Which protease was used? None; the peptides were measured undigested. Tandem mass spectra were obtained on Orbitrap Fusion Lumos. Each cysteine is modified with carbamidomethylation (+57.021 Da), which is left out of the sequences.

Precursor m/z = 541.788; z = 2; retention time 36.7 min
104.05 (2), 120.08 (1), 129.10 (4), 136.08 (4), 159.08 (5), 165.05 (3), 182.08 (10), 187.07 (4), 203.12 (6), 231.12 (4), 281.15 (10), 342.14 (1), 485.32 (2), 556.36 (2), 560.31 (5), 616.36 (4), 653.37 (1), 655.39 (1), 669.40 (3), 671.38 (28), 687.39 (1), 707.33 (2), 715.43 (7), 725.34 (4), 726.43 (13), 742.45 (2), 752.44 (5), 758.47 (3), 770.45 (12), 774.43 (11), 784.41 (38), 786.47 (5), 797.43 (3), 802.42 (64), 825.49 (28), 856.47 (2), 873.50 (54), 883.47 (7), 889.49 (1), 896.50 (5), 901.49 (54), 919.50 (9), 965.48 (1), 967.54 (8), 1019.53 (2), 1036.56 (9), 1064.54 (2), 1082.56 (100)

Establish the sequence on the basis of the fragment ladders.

Precursor (2+) at m/z 541.788: neutral mass 1081.561 Da.

y ladder (C-terminus first), start = water + proton (19.018):
y1 182.08: +163.06 = Y
y2 281.15: +99.07 = V
y? 797.43: +516.28 = a stretch that the mass alone does not identify
y? 896.50: +99.07 = V
y? 967.54: +71.04 = A
Delta mass, final y ion to intact peptide (MH+): 115.03 = D

From a start of one proton (1.007), the b ions read from the N-terminal end:
b? 187.07: +186.06 = possibly W, or A + D, or E + G (order not shown)
b? 671.38: +484.31 = a stretch that the mass alone does not identify
b? 802.42: +131.04 = M
b? 901.49: +99.07 = V
From: last b ion; to: whole peptide (MH+ - H2O); difference: 163.07 = Y

Joining the ladders at b 671.38 and y 797.43: 385.23 = a stretch that the mass alone does not identify

That gives DAV<gap 385.23>MVY; these steps do not settle the rest.

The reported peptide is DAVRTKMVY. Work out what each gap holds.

- RTK: calculated 385.244, observed 385.23
Total: 1081.559 Da calculated, 1081.561 Da from the precursor.

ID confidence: 99%
Annotation:
1082.56: parent
802.42: b7
873.50: a8
901.49: b8
784.41: b7-18
671.38: b6
774.43: a7
182.08: y1
281.15: y2
967.54: y8
883.47: b8-18
203.12: int MV-28
159.08: a2
896.50: y7
187.07: b2
136.08: immonium Y
231.12: int MV
797.43: y6
104.05: immonium M
485.32: int VRTK
653.37: b6-18